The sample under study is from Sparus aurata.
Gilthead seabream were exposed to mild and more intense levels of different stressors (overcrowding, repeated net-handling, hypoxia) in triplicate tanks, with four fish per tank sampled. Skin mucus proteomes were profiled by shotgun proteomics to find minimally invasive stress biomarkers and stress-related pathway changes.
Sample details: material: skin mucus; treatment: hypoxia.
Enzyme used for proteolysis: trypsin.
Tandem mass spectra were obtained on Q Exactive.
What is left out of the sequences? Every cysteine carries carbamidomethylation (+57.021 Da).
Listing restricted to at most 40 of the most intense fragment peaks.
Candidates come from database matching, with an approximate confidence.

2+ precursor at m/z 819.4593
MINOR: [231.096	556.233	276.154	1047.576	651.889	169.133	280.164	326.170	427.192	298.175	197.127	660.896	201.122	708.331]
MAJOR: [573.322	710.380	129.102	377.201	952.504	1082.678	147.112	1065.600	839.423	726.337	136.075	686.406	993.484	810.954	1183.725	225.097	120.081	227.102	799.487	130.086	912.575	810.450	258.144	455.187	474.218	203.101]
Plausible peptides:
1. TESHTGLLLLPVTEK (99%)
Modifications: none; Elemental formula: C73H124N18O24; Intensity explained: 81%; Cleavages seen: 11 of 14; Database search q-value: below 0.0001; Source protein: Desmoplakin b (LOC115591463, A0A671W225); Taxon: Sparus aurata; Measured neutral mass: 1636.904 Da
Explained peaks: 147.11: y1; 276.15: y2; 377.20: y3; 573.32: y5; 686.41: y6; 799.49: y7; 912.58: y8; 1082.68: y10; 1183.73: y11; 660.90: y12^2; 231.10: b2; 455.19: b4; 556.23: b5; 726.34: b7; 839.42: b8; 952.50: b9; 1065.60: b10; 129.10: y1-H2O; 130.09: y1-NH3; 258.14: y2-H2O; 651.89: y12-H2O^2; 708.33: b7-H2O; 1047.58: b10-H2O; 203.10: a2; 427.19: a4; 810.45: prec-H2O^2; 169.13: int PV-CO; 197.13: int PV; 201.12: int VT; 225.10: int SH; 280.16: int PVT-H2O; 298.18: int PVT; 810.95: prec-H2O^2 M+1